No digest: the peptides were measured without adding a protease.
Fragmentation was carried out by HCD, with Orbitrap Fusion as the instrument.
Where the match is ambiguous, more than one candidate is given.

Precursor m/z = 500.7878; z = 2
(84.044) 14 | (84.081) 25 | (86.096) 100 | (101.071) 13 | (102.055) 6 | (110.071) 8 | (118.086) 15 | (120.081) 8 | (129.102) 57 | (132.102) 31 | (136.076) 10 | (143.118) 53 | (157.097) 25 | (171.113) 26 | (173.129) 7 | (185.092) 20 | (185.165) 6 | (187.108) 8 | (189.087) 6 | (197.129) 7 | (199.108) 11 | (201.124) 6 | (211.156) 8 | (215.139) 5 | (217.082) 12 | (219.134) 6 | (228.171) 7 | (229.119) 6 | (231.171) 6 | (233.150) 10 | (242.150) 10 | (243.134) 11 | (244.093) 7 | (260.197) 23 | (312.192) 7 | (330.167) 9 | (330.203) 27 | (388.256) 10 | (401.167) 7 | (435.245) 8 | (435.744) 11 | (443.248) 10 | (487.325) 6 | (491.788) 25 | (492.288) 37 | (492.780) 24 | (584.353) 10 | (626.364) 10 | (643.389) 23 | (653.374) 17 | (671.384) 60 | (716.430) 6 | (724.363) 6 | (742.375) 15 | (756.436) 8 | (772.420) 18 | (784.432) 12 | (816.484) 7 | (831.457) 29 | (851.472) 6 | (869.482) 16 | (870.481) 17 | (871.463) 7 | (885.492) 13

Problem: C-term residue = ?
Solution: L/I, that is, leucine or isoleucine.

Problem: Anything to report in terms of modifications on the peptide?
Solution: None.

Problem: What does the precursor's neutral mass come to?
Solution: First m/z − 1.00728, then × 2: 999.561 Da.

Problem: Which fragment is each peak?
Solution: y1 +I (132.102), y3 +KQ (388.256), y4 +V (487.325), y7 +SEI (816.484), b2 +SP (185.092), b4 +SE (401.167), b8 (869.482), b8^2 (435.245), y2-H2O (242.150), y2-NH3 (243.134), a2 (157.097), precursor-H2O^2 (491.788), internal-SEI (330.167), immonium E-H2O (84.044), immonium K-NH3 (84.081), immonium L/I (86.096), immonium Q (101.071), immonium E (102.055), b8 isotope (870.481)

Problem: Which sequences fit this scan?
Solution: {"SPSEIVKQI": "good", "GVGTKIDPTL": "speculative"}
The evidence is split between these peptides.

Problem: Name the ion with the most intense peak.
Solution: Identity of m/z 86.096: immonium L/I - the immonium ion of leucine or isoleucine.

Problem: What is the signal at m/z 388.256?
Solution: m/z: 388.256 | Ion: y3 | Description: the last 3 residues (KQI), charge 1+

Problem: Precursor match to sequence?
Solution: Theory gives m/z 500.7873; the error is then +1.0 ppm.

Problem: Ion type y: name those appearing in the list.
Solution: y1, y3, y4 and y7.